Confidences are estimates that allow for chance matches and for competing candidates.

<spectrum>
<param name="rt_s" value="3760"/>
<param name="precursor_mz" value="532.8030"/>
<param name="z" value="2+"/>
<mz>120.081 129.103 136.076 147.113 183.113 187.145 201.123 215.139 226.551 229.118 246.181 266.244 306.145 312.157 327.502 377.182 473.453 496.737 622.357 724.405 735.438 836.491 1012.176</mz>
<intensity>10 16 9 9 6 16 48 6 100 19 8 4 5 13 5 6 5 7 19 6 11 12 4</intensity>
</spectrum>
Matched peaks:
129.103	y(1)-H2O
136.076	imm(Y)
147.113	y(1)
187.145	internal LT-CO
201.123	a(2)
215.139	internal LT
229.118	b(2)
246.181	y(2)
306.145	internal AAY
312.157	b(3)-H2O
377.182	internal AAAY
622.357	y(6)
735.438	y(7)
836.491	y(8)
Top candidate: DLTIAAAYVK [high]
Modifications: none
Theoretical neutral mass: 1063.5914 Da
Matched intensity: 57%
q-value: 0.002
Order not shown by the fragments: D1-L2, A5-Y8

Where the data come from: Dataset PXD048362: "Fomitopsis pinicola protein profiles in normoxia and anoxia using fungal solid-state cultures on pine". Sample origin: Fomitopsis pinicola. Proteins were cut into peptides with trypsin. Instrument | Orbitrap Exploris 480.